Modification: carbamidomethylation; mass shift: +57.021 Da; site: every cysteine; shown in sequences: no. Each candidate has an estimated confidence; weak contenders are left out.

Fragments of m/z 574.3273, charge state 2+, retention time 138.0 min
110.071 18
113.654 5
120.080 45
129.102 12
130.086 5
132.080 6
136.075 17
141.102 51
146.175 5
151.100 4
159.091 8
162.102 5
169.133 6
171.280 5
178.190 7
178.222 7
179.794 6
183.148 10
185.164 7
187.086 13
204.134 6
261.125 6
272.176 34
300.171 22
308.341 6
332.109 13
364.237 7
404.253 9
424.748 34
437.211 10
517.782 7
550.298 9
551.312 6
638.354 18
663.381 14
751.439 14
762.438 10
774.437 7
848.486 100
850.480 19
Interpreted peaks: 404.253 y4 | 551.312 y5 | 638.354 y6 | 751.439 y7 | 848.486 y8 | 424.748 y8 2+ | 517.782 y9 2+ | 300.171 b2 | 129.102 y1-H2O | 130.086 y1-NH3 | 272.176 a2 | 120.080 Imm-F | 159.091 Imm-W
Proposed peptide: LWPLSFLGSK
Certainty: 99%
Modifications: none | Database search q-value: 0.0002 | Protein match: Phosphatidylinositol N-acetylglucosaminyltransferase subunit Q (PIGQ, Q9BRB3) | Residues: 234-243

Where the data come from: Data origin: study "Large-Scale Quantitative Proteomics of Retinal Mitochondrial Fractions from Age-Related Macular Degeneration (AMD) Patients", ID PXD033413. Species: Homo sapiens. Sample details: material: retinal pigment epithelium, organelle-enriched fraction; clinical group: early AMD (Minnesota Grading System stage 2). Protein cleavage by trypsin. The peptides were measured on Orbitrap Fusion Lumos.